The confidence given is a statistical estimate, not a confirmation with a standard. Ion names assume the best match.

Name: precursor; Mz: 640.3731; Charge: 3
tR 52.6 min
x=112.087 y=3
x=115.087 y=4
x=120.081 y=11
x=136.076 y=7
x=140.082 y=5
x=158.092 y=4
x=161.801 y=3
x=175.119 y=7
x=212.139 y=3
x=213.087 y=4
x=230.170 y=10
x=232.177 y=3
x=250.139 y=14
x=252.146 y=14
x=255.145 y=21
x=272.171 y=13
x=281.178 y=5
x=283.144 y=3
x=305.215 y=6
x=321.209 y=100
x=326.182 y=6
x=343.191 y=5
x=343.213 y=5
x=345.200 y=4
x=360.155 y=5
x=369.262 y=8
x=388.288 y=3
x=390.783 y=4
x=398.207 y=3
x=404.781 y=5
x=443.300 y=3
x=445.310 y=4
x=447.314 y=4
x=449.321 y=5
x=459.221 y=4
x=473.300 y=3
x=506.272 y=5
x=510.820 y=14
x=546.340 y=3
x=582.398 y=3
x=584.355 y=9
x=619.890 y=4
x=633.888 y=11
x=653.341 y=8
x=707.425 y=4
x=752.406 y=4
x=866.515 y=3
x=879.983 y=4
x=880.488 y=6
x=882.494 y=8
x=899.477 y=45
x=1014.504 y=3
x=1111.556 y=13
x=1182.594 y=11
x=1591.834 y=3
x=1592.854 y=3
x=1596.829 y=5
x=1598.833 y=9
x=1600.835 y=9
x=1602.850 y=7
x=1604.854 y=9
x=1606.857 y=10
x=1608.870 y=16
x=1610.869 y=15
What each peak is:
175.119: y1 +R
272.171: y2 +P
343.213: y3 +A
506.272: y4 +Y
653.341: y5 +F
752.406: y6 +V
899.477: y7 +F
1014.504: y8 +D
1111.556: y9 +P
1182.594: y10 +A
369.262: b1^2+ +(tmtpro)-K(tmtpro)
404.781: b2^2+ +A
510.820: b4^2+ +PD
584.355: b5^2+ +F
633.888: b6^2+ +V
707.425: b7^2+ +F
158.092: y1-NH3
255.145: y2-NH3
326.182: y3-NH3
360.155: int(PDF)
459.221: int(PDFV)
112.087: R-NH3 immonium
120.081: F immonium
136.076: Y immonium
305.215: intact tag
Suggested sequence: (tmtpro)-K(tmtpro)APDFVFYAPR
Estimated confidence: secure
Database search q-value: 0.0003 | Neutral mass: 1918.097 Da | Order not shown by the fragments: none

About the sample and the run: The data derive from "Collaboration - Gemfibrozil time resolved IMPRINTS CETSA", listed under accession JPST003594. Sample origin: Homo sapiens. The digesting enzyme was trypsin. Fragmentation by HCD; spectra measured on Q Exactive.